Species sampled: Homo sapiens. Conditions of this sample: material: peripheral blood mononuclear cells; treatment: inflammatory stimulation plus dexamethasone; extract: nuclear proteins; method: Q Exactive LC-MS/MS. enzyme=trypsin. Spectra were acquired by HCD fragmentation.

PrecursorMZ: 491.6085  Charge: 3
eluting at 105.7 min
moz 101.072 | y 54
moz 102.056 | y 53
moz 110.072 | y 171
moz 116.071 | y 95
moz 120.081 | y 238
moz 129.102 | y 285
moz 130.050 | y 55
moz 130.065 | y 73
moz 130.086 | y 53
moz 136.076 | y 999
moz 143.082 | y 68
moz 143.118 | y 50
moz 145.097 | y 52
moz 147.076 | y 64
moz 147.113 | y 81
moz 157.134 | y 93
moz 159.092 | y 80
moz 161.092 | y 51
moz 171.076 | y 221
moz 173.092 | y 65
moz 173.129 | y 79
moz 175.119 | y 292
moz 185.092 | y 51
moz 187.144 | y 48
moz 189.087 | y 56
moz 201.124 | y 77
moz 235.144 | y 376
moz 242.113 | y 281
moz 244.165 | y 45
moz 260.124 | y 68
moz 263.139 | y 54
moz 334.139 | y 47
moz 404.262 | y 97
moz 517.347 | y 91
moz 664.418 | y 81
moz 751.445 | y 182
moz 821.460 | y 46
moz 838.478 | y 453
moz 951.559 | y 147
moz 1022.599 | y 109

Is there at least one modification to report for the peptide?
The answer is no.

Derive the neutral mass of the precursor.
1471.804 Da, from (m/z − 1.00728) × 3.

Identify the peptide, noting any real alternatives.
VYSTALSSFLTKR, firm

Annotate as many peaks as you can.
m/z 120.081: imm. F
m/z 136.076: imm. Y
m/z 145.097: internal-TA-CO
m/z 161.092: internal-ST-CO
m/z 171.076: internal-ST-H2O
m/z 173.092: internal-TA
m/z 173.129: internal-LS-CO
m/z 175.119: y1+
m/z 189.087: internal-ST
m/z 201.124: internal-LS
m/z 235.144: a2+
m/z 242.113: internal-STA-H2O
m/z 260.124: internal-STA
m/z 263.139: b2+
m/z 404.262: y3+
m/z 517.347: y4+
m/z 664.418: y5+
m/z 751.445: y6+
m/z 838.478: y7+
m/z 951.559: y8+
m/z 1022.599: y9+

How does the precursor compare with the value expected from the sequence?
Calculated m/z 491.6084 implies an error of +0.1 ppm.

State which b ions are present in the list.
b2.